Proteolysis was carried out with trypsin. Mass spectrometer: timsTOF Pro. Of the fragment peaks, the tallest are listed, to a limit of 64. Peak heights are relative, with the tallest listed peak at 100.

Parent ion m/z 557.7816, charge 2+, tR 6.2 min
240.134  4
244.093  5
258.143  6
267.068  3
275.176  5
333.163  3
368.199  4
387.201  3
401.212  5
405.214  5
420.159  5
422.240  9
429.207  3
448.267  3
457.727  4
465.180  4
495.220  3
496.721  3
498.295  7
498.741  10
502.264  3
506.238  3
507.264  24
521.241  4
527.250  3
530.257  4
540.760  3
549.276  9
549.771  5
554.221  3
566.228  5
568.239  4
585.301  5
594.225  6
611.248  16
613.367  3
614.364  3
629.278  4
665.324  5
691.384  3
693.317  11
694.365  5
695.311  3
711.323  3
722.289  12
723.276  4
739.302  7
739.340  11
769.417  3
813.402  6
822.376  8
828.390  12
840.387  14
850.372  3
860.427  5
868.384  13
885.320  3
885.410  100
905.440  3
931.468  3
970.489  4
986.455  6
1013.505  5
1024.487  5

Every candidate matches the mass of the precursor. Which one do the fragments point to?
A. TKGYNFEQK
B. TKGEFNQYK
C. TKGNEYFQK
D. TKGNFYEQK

Candidate C, TKGNEYFQK.

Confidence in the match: 99%
Fragment annotation:
mz,ion
244.09,int. NE
258.14,y(2)-NH3
275.18,y(2)
401.21,b(4)
405.21,y(3)-NH3
422.24,y(3)
429.21,int. KGNE
498.74,y(8)-NH3++
502.26,a(5)
507.26,y(8)++
530.26,b(5)
554.22,int. NEYF
568.24,int. EYFQ
585.30,y(4)
665.32,a(6)
693.32,b(6)
822.38,b(7)-H2O
828.39,y(6)
840.39,b(7)
868.38,y(7)-NH3
885.41,y(7)
1013.51,y(8)